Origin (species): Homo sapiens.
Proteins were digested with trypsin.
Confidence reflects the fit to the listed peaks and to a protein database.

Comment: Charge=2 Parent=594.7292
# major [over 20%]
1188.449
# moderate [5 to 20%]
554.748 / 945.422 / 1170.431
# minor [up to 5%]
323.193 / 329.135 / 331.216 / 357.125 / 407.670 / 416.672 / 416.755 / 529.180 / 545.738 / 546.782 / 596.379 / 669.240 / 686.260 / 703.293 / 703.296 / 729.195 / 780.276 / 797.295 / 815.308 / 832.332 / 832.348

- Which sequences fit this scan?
  Y[Phospho]LEY[Phospho]ERR (0.99)

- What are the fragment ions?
  331.216 [y2], 357.125 [b2], 407.670 [y5-H2O^2+], 416.672 [y5^2+], 545.738 [prec-H3PO4^2+], 686.260 [y4-NH3], 703.293 [y4], 729.195 [b4], 815.308 [y5-NH3], 832.332 [y5], 945.422 [y6], 1188.449 [prec]

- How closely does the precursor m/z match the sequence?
  The theoretical m/z is 594.7280, which gives an error of +2.1 ppm.

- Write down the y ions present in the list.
  y2, y4, y5 and y6.

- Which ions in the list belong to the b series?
  b2 and b4.